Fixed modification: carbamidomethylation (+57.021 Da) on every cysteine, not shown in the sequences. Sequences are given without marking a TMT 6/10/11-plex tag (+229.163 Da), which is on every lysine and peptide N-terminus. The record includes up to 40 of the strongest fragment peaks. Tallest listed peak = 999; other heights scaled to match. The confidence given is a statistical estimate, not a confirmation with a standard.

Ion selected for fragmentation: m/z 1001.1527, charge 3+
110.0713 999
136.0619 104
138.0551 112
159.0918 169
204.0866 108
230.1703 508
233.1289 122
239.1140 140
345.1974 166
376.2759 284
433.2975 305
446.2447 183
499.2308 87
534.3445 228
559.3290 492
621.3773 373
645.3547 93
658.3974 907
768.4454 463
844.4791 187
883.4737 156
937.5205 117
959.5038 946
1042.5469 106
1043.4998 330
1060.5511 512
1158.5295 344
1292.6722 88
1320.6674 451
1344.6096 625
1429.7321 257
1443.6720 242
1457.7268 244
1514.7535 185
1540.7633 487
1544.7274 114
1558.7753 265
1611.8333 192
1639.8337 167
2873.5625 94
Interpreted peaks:
110.0713  H immonium
959.5038  b6
658.3974  b4
1344.6096  y9
1060.5511  b7
230.1703  tag ion
559.3290  b3
1540.7633  b11-H2O
768.4454  y5
1320.6674  b9
621.3773  y4
1158.5295  y8
1043.4998  y7
433.2975  y2
376.2759  y1
1558.7753  b11
1429.7321  a10
1457.7268  b10
1443.6720  y10
534.3445  y3
844.4791  b5
446.2447  b2
159.0918  W immonium
1639.8337  b12-H2O
345.1974  b1
883.4737  y6
239.1140  int HT
1544.7274  y11
1042.5469  b7-H2O
1292.6722  a9
499.2308  int TPYH
Plausible peptides:
- DTLVWDTPYHTVWDCDFSTGK (very strong, 99%)
Mods: only the fixed ones; Bond coverage: 19 of 20; Organism: Homo sapiens; Order taken from the database: P8-Y9

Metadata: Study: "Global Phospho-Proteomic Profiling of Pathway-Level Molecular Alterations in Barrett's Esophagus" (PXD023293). organism=Homo sapiens. The sample: material: esophageal biopsy; multiplexed: Barrett's esophagus, paired adjacent normal and non-Barrett's control biopsies. The peptides come from proteins digested with trypsin. Instrument of acquisition: Q Exactive HF-X. Processing: isotope clusters collapsed and converted to charge 1; other peaks left as measured.